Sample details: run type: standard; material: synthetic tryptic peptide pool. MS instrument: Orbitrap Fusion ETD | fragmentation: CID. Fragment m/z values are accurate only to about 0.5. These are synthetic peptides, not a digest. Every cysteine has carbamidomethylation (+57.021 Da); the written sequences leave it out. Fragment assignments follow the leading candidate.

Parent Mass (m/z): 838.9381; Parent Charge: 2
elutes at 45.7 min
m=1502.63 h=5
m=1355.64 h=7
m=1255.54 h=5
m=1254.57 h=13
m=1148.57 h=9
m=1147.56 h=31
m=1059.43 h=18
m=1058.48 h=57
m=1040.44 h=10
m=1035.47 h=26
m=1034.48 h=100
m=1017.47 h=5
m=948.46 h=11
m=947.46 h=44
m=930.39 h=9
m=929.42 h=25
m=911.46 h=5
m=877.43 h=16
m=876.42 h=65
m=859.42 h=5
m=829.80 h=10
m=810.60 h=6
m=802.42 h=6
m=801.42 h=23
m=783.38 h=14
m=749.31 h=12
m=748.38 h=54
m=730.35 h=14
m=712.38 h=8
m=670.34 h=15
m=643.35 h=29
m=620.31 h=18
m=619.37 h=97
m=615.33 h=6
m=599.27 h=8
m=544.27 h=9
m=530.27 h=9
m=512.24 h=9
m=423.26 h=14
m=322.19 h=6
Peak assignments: 322.19 [y2 +FR], 423.26 [y3 +T], 619.37 [y5 +PV], 748.38 [y6 +E], 876.42 [y7 +Q], 947.46 [y8 +A], 1034.48 [y9 +S], 1147.56 [y10 +L], 530.27 [b5], 643.35 [b6 +L], 730.35 [b7 +S], 801.42 [b8 +A], 929.42 [b9 +Q], 1058.48 [b10 +E], 1254.57 [b12 +PV], 1355.64 [b13 +T], 1502.63 [b14 +F], 859.42 [y7-17], 1017.47 [y9-17], 512.24 [b5-18], 712.38 [b7-18], 783.38 [b8-18], 911.46 [b9-18], 1040.44 [b10-18], 615.33 [a6], 829.80 [p-18(2+)], 620.31 [y5 iso1], 749.31 [y6 iso1], 802.42 [b8 iso1], 877.43 [y7 iso1], 948.46 [y8 iso1], 1035.47 [y9 iso1], 1059.43 [b10 iso1], 1148.57 [y10 iso1], 1255.54 [b12 iso1]
Top candidate: MAVDLLSAQEPVTFR
Probability correct: 0.99
PTMs: none
Chemical formula: C74H121N19O23S
Intensity explained: 94%
Backbone bonds with an ion: 9 of 14
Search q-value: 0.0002